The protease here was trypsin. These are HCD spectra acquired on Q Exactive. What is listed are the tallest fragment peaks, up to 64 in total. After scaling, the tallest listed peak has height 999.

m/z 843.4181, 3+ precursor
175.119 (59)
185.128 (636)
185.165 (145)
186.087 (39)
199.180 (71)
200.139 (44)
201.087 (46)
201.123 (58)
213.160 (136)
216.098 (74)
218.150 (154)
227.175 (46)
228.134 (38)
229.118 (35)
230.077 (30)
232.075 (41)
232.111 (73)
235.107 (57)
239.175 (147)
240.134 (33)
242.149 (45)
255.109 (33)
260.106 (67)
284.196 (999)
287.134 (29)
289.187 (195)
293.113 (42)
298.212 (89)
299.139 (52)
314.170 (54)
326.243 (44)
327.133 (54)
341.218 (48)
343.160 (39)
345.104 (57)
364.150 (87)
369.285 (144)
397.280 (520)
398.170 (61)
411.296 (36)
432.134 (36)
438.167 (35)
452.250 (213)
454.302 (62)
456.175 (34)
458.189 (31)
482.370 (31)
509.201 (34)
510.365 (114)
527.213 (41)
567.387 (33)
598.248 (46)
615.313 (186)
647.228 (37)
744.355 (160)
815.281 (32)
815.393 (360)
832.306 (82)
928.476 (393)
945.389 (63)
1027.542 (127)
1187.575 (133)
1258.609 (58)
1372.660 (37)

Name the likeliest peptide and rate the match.
ALVIIGGDDSNTNAC[Carbamidomethyl]VLAEYYAAK, firm, 99%

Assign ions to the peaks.
218.15 y2+, 289.19 y3+, 452.25 y4+, 615.31 y5+, 744.36 y6+, 815.39 y7+, 928.48 y8+, 1027.54 y9+, 1187.58 y10+, 1258.61 y11+, 1372.66 y12+, 185.13 b2+, 284.20 b3+, 397.28 b4+, 510.37 b5+, 567.39 b6+, 200.14 y2-H2O+, 201.12 y2-NH3+, 369.29 a4+, 482.37 a5+, 185.17 int(LV-CO), 186.09 int(NA), 199.18 int(II-CO), 201.09 int(AE), 213.16 int(LV), 216.10 int(NT), 227.18 int(II), 228.13 int(IGG), 230.08 int(GGD), 232.08 int(AC[Carbamidomethyl]), 232.11 int(C[Carbamidomethyl]V-CO), 235.11 int(YA), 260.11 int(C[Carbamidomethyl]V), 287.13 int(TNA), 293.11 int(EY), 299.14 int(YY-CO), 314.17 int(LAE), 326.24 int(LVI), 327.13 int(YY), 341.22 int(IIGG), 343.16 int(IGGD), 345.10 int(GGDD), 364.15 int(AEY), 398.17 int(YYA), 432.13 int(DDSN), 438.17 int(EYY-H2O), 456.18 int(EYY), 527.21 int(AEYY)